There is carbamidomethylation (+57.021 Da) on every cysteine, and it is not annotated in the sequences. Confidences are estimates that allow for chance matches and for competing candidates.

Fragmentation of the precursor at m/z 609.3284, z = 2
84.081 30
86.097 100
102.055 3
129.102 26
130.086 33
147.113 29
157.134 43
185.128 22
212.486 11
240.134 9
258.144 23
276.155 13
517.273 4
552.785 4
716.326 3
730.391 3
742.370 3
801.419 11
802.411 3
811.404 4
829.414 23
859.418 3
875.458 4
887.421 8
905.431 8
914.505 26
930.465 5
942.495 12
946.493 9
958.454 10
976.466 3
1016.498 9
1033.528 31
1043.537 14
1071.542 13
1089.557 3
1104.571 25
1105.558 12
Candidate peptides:
- IASANRESIEK (secure)
Cleavages seen: 7 of 10
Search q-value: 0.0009
Precursor neutral mass: 1216.642 Da
Explained peaks: 147.113 y1, 276.155 y2, 875.458 y7, 946.493 y8, 1033.528 y9, 1104.571 y10, 552.785 y10^2, 185.128 b2, 829.414 b8, 942.495 b9, 1071.542 b10, 129.102 y1-H2O, 130.086 y1-NH3, 258.144 y2-H2O, 1016.498 y9-NH3, 811.404 b8-H2O, 157.134 a2, 801.419 a8, 914.505 a9, 84.081 imm. K-NH3, 86.097 imm. L/I, 102.055 imm. E

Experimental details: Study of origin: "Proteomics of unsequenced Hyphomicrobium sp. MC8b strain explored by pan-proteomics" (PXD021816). Origin (species): Hyphomicrobium sp. MC8b. Sample conditions: strain: MC8b; material: cells; medium: mineral minimal medium; time: exponential phase; genome: PRJEB40967. The sample was digested using trypsin. Acquisition instrument: Q Exactive HF.